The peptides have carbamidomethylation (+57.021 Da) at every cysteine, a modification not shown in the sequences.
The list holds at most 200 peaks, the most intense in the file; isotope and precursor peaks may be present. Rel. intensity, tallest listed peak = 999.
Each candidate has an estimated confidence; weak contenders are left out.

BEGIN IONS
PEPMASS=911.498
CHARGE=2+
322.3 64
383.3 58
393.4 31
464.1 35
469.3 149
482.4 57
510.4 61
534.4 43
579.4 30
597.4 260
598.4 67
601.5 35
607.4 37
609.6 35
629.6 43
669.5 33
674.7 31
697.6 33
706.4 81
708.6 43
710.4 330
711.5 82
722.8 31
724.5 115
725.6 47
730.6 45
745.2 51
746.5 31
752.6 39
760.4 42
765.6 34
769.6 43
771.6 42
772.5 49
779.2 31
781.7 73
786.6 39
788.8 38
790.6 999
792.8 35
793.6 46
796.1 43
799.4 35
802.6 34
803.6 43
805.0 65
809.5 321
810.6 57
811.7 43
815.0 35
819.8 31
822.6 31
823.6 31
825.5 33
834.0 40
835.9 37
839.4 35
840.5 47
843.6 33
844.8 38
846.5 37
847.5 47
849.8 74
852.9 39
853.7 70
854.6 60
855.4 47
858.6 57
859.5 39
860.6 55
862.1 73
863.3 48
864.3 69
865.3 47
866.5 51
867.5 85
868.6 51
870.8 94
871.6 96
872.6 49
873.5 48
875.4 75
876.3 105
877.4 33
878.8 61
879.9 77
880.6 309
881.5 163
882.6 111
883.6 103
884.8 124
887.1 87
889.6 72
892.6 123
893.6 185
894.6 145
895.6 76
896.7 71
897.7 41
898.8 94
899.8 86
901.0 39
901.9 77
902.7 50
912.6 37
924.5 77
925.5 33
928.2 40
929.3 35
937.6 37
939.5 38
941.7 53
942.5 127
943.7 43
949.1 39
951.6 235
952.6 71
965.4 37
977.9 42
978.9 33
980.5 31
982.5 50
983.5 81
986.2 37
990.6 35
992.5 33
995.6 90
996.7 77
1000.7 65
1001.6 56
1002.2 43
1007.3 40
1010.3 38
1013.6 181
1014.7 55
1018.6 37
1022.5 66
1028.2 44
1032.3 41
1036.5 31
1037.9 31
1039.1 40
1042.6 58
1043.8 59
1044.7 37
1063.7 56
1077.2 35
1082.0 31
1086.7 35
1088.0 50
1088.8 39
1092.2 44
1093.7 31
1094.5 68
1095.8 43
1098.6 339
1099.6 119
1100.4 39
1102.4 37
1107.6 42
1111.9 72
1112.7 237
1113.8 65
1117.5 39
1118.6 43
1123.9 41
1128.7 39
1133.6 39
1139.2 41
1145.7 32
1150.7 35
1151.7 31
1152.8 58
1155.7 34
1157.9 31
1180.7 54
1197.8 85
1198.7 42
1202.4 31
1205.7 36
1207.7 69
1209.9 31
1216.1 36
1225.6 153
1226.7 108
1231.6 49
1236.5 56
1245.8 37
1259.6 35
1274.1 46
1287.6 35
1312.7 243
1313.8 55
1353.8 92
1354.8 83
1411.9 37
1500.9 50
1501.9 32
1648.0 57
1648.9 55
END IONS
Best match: ELPAVDVFAAVIQFFR
Assignment confidence: 99%
Mods: none | Formula: C88H132N20O22 | Calculated monoisotopic mass: 1820.9825 Da | Intensity explained: 44% | Bond coverage: 13 of 15 | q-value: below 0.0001
What each peak is:
383.3	a4
469.3	y3
482.4	a5
510.4	b5
579.4	y4-18
597.4	y4
598.4	y4 M+1
607.4	b6-18
706.4	b7-18
710.4	y5
711.5	y5 M+1
724.5	b7
725.6	b7 M+1
790.6	y14(2+)
809.5	y6
810.6	y6 M+1
871.6	b8
872.6	b8 M+1
880.6	y7
881.5	y7 M+1
942.5	b9
943.7	b9 M+1
951.6	y8
952.6	y8 M+1
995.6	b10-18
1013.6	b10
1014.7	b10 M+1
1098.6	y9
1099.6	y9 M+1
1112.7	b11
1113.8	b11 M+1
1180.7	y10-17
1197.8	y10
1198.7	y10 M+1
1225.6	b12
1226.7	b12 M+1
1312.7	y11
1313.8	y11 M+1
1353.8	b13
1354.8	b13 M+1
1411.9	y12
1500.9	b14
1501.9	b14 M+1
1648.0	b15
1648.9	b15 M+1

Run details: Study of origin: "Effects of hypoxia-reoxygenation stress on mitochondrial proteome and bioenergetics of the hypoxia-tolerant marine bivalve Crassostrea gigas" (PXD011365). Taxon: Magallana gigas. Sample details: material: gill mitochondria; extract: phosphoprotein-enriched mitochondrial proteins. Enzymatic digestion was performed using trypsin. MS2 resolution: low (0.5 m/z tolerance).